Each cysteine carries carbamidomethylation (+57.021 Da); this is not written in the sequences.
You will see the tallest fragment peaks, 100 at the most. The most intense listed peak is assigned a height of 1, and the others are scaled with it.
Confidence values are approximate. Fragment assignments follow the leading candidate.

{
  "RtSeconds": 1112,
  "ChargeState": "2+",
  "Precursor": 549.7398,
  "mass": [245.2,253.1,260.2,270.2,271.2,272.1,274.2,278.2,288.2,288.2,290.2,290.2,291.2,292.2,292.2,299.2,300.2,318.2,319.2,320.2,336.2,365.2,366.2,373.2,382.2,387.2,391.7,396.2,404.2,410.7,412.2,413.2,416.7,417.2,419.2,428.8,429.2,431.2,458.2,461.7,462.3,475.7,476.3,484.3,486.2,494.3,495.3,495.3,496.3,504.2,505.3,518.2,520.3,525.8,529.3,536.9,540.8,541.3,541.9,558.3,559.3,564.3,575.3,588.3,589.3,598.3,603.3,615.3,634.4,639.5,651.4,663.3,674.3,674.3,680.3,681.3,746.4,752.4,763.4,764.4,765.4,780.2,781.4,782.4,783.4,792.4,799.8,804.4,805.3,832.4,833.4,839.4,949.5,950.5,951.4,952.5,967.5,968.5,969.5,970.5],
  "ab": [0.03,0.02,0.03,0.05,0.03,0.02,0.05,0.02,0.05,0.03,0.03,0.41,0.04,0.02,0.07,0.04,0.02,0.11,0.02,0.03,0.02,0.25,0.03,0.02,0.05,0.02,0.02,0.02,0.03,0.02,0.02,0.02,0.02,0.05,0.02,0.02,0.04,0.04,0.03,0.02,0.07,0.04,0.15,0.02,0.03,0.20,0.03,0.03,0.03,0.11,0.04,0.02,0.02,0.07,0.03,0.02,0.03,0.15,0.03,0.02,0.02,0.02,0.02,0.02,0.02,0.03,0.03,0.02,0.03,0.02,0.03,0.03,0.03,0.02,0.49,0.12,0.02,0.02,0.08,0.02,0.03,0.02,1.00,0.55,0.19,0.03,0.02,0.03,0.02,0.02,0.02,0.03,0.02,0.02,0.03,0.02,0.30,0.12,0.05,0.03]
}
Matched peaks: 365.2 -> y3 +SMK, 494.3 -> y4 +E, 680.3 -> y5 +W, 781.4 -> y6 +T, 967.5 -> y7 +W, 318.2 -> b2 +MW, 419.2 -> b3 +T, 260.2 -> y2-18, 476.3 -> y4-18, 663.3 -> y5-17, 763.4 -> y6-18, 949.5 -> y7-18, 950.5 -> y7-17, 290.2 -> a2, 366.2 -> y3 isotope, 495.3 -> y4 isotope, 681.3 -> y5 isotope, 782.4 -> y6 isotope, 968.5 -> y7 isotope
Shortlist: {"MWTWESMK": "firm"}
Molecular formula: C50H71N11O13S2
Monoisotopic mass: 1097.4674 Da
Mass error: -2.2 ppm
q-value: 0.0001
Protein's organism: Saccharomyces cerevisiae
Observed mass: 1097.465 Da

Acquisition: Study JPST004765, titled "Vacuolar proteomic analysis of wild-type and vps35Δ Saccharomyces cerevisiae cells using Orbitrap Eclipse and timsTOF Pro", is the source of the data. The sample originates from Saccharomyces cerevisiae. Experimental condition: strain: BY4741; material: isolated vacuoles; genotype: vps35 deletion; time: stationary phase. Digestion: trypsin. Fragments were measured at unit resolution, so match them within 0.5 m/z.